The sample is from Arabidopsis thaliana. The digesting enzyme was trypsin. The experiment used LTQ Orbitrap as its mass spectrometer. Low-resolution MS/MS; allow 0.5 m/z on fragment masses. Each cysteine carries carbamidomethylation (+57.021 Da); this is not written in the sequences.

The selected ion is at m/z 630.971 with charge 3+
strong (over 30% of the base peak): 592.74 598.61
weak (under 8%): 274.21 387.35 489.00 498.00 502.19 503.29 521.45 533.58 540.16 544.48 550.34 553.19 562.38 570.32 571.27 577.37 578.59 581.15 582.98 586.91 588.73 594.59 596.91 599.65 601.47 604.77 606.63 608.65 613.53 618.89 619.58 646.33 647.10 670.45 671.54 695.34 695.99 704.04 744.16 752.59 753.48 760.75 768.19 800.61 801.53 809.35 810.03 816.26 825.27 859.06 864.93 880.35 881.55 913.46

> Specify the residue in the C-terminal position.
Arginine, R.

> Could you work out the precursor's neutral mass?
Evaluating 3 × (m/z − 1.00728) gives 1889.891 Da.

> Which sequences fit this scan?
GSELDHIKNES[Phospho]VDLVR
Probability: 98%

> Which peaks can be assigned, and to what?
y5 601.47, y9(2+) 570.32, b10(2+) 562.38, y6-98 670.45, y14-98(2+) 825.27, b11-98(2+) 596.91, parent-98(3+) 598.61, y6-98+i 671.54

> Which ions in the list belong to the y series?
y5 and y9.

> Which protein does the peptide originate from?
Plasma membrane ATPase (HA5, A0A1P8B2Y6), residues 46 to 61; the same sequence is also encoded elsewhere (other genes: 2).